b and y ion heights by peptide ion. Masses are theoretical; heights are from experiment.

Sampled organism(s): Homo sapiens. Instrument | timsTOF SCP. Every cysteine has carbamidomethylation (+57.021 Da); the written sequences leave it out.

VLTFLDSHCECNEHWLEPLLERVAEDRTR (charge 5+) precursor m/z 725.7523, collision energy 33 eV
-----
314.207=62 [b3]
461.276=22 [b4]
501.776=45 [y8^2]
679.381=9 [y11^2]
689.387=100 [b6]
727.907=80 [y12^2]
747.374=45 [y6]
792.429=66 [y13^2]
848.971=42 [y14^2]
942.010=23 [y15^2]
-----

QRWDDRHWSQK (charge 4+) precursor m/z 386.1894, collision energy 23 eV
-----
285.167=65 [b2]
362.203=38 [y3]
429.204=10 [b6^2]
478.738=72 [y7^2]
497.734=64 [b7^2]
586.273=100 [b4]
634.289=64 [b9^2]
701.300=63 [b5]
857.401=39 [b6]
-----

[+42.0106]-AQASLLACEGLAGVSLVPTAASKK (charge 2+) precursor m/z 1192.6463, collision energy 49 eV
-----
275.208=100 [y2]
313.151=49 [b3]
362.240=42 [y3]
400.183=70 [b4]
433.277=53 [y4]
504.314=57 [y5]
513.267=31 [b5]
626.351=54 [b6]
697.388=39 [b7]
702.414=75 [y7]
801.483=29 [y8]
914.567=33 [y9]
986.461=24 [b9]
1001.599=15 [y10]
1043.483=22 [b10]
1156.567=17 [b11]
1157.689=38 [y12]
1227.604=37 [b12]
1341.810=7 [y14]
-----

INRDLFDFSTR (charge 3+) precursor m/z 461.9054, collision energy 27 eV
-----
276.167=30 [y2]
363.199=33 [y3]
384.235=29 [b3]
499.262=100 [b4]
510.267=56 [y4]
511.259=28 [b8^2]
612.346=28 [b5]
625.294=56 [y5]
635.812=38 [y10^2]
759.415=22 [b6]
772.362=11 [y6]
874.442=6 [b7]
-----

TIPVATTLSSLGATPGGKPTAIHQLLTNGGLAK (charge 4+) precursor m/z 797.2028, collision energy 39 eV
-----
215.139=65 [b2]
387.229=49 [y8^2]
388.255=26 [y4]
482.297=53 [b5]
559.320=35 [y6]
576.330=87 [y11^2]
583.345=27 [b6]
660.367=64 [y7]
767.441=46 [y15^2]
773.452=22 [y8]
875.491=86 [b19^2]
886.536=36 [y9]
888.510=100 [y18^2]
937.036=45 [y19^2]
1023.079=69 [y21^2]
1051.589=63 [y22^2]
1263.718=44 [b26^2]
-----

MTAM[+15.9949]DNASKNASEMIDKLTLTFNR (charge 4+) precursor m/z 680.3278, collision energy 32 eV
-----
325.685=57 [y5^2]
376.208=74 [y6^2]
436.230=69 [y3]
496.798=51 [y8^2]
537.278=52 [y4]
554.311=82 [y9^2]
650.362=51 [y5]
676.374=100 [y11^2]
751.410=52 [y6]
863.858=83 [b16^2]
864.494=30 [y7]
992.589=48 [y8]
1220.700=49 [y10]
-----

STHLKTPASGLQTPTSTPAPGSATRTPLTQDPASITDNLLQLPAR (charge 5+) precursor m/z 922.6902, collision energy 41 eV
-----
246.156=59 [y2]
326.146=62 [b3]
343.209=91 [y3]
439.230=52 [b4]
456.293=55 [y4]
490.762=92 [b10^2]
567.325=24 [b5]
584.352=80 [y5]
611.333=45 [b12^2]
661.857=60 [b13^2]
668.373=24 [b6]
697.436=10 [y6]
710.383=47 [b14^2]
754.925=25 [y14^2]
760.907=35 [b15^2]
765.425=10 [b7]
804.423=100 [b16^2]
836.462=60 [b8]
854.947=64 [b17^2]
876.468=44 [y16^2]
924.562=38 [y8]
987.518=31 [b20^2]
1039.589=19 [y9]
1140.637=30 [y10]
1322.688=46 [b27^2]
-----

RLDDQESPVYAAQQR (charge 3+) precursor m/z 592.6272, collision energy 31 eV
-----
287.159=16 [y5^2]
303.178=12 [y2]
368.690=19 [y6^2]
385.219=11 [b3]
422.693=20 [b7^2]
431.236=12 [y3]
466.751=18 [y8^2]
471.220=10 [b8^2]
500.246=36 [b4]
502.273=29 [y4]
510.267=13 [y9^2]
573.310=100 [y5]
602.286=2 [b10^2]
628.305=20 [b5]
736.374=26 [y6]
737.352=11 [b13^2]
757.348=22 [b6]
835.442=15 [y7]
844.380=17 [b7]
932.495=5 [y8]
1019.527=11 [y9]
1040.501=2 [b9]
-----

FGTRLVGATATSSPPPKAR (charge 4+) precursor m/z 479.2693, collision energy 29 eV
-----
284.682=36 [y5^2]
333.208=60 [y6^2]
374.251=21 [y3]
376.724=46 [y7^2]
462.246=34 [b4]
470.764=45 [y9^2]
471.304=63 [y4]
487.775=21 [b10^2]
506.283=34 [y10^2]
568.357=100 [y5]
575.330=13 [b5]
665.409=46 [y6]
674.398=23 [b6]
731.420=12 [b7]
752.441=18 [y7]
802.457=12 [b8]
839.473=39 [y8]
903.505=39 [b9]
940.521=13 [y9]
-----

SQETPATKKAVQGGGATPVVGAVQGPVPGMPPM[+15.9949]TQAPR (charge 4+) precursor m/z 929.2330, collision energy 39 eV
-----
272.172=32 [y2]
408.705=71 [y7^2]
446.188=29 [b4]
457.232=49 [y8^2]
471.267=100 [y4]
572.315=42 [y5]
599.789=52 [y11^2]
697.850=50 [y13^2]
726.360=86 [y14^2]
855.444=46 [b18^2]
904.979=39 [b19^2]
913.456=25 [y8]
1018.542=14 [b22^2]
1051.548=36 [y21^2]
1068.076=47 [b23^2]
1198.571=15 [y11]
-----

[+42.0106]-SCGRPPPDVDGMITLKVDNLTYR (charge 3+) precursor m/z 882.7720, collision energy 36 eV
-----
252.105=100 [b4^2]
290.081=11 [b2]
439.230=25 [y3]
503.203=68 [b4]
590.756=74 [b11^2]
666.357=46 [y5]
697.309=27 [b6]
762.416=12 [y13^2]
781.384=85 [y6]
880.452=84 [y7]
909.388=32 [b8]
975.504=25 [y17^2]
1180.505=41 [b11]
-----

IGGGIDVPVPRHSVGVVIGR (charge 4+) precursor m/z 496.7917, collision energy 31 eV
-----
285.156=66 [b4]
345.224=48 [y3]
444.293=100 [y4]
513.267=27 [b6]
540.325=73 [y10^2]
543.361=48 [y5]
588.852=89 [y11^2]
600.383=54 [y6]
612.335=46 [b7]
638.386=46 [y12^2]
686.912=52 [y13^2]
699.451=61 [y7]
736.446=78 [y14^2]
786.483=42 [y8]
793.960=66 [y15^2]
907.523=39 [y18^2]
923.542=11 [y9]
-----

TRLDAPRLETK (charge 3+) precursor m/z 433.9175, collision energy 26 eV
-----
248.160=76 [y2]
258.156=40 [b2]
371.240=14 [b3]
405.733=46 [b7^2]
462.275=33 [b8^2]
486.267=100 [b4]
521.798=16 [y9^2]
526.796=35 [b9^2]
557.304=25 [b5]
577.320=22 [b10^2]
654.357=21 [b6]
743.441=19 [y6]
-----